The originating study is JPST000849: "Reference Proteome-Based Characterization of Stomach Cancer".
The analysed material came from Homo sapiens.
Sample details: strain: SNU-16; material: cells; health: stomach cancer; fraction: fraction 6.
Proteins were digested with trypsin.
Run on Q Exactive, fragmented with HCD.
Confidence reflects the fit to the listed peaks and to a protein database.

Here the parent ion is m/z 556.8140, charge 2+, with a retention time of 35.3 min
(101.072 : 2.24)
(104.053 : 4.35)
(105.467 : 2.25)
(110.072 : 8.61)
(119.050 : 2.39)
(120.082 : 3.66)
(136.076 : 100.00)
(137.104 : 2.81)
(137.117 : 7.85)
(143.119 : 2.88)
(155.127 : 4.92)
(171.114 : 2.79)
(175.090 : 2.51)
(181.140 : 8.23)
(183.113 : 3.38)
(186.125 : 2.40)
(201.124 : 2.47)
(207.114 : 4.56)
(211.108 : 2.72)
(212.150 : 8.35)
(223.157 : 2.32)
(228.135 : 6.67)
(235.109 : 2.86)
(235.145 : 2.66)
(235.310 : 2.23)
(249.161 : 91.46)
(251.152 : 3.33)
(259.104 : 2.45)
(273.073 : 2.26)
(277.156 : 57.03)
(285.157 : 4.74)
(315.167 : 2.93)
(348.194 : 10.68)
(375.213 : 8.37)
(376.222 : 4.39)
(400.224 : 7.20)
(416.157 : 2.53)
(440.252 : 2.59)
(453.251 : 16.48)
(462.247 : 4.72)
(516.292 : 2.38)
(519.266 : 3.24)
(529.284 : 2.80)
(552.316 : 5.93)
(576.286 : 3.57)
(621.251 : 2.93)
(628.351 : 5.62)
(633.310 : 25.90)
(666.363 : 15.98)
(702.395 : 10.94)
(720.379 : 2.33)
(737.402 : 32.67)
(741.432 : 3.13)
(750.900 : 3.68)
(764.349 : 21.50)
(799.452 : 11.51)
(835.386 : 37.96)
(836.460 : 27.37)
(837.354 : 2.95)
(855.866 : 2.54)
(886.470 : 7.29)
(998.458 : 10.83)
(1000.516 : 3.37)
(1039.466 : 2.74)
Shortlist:
1. LYVANVGTNR(+6), 0.99
Modifications: a heavy SILAC label on R10; Monoisotopic mass: 1111.6081 Da; Mass error: +4.8 ppm; Explained intensity: 56%; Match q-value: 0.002; Protein match: TGF-beta-activated kinase 1 and MAP3K7-binding protein 1 (TAB1, Q15750); Residues: 178-187; Observed mass: 1111.613 Da
Peak assignments: 181.140 -> y1, 453.251 -> y4, 552.316 -> y5, 666.363 -> y6, 737.402 -> y7, 836.460 -> y8, 277.156 -> b2, 376.222 -> b3, 720.379 -> y7-NH3, 249.161 -> a2, 143.119 -> int. VA-CO, 171.114 -> int. VA, 285.157 -> int. VAN, 136.076 -> imm(Y)